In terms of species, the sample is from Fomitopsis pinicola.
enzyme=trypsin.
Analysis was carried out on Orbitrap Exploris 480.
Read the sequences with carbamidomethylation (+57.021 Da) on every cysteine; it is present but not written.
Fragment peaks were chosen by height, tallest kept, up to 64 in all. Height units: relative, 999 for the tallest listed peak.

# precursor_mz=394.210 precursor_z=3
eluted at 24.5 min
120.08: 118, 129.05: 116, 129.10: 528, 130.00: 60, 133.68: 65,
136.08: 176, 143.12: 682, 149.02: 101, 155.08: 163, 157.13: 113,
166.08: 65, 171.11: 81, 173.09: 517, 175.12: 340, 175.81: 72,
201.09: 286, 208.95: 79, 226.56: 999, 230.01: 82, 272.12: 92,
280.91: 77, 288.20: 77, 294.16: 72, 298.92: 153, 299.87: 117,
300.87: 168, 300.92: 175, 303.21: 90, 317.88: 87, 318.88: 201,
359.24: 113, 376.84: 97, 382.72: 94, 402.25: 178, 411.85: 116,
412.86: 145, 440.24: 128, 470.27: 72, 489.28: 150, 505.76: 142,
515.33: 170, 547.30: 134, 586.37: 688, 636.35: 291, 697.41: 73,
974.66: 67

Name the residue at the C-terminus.
Arginine [R].

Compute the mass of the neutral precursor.
Applying (m/z − 1.00728) × 3 yields 1179.608 Da.

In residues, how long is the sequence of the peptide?
10 residues.

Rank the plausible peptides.
GLMDKFGEKR 99%

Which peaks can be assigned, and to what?
Imm-F 120.08; a2 143.12; b2 171.11; y1 175.12; y2 303.21; y6(2+) 382.72; y7(2+) 440.24; y4 489.28; y8(2+) 505.76; y5 636.35

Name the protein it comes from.
Pyruvate dehydrogenase E1 component subunit beta (DAEQUDRAFT_720512, A0A165U3J7, Daedalea quercina), residues 81 to 90; the same sequence is also encoded elsewhere (other genes: 1).

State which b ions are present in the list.
b2.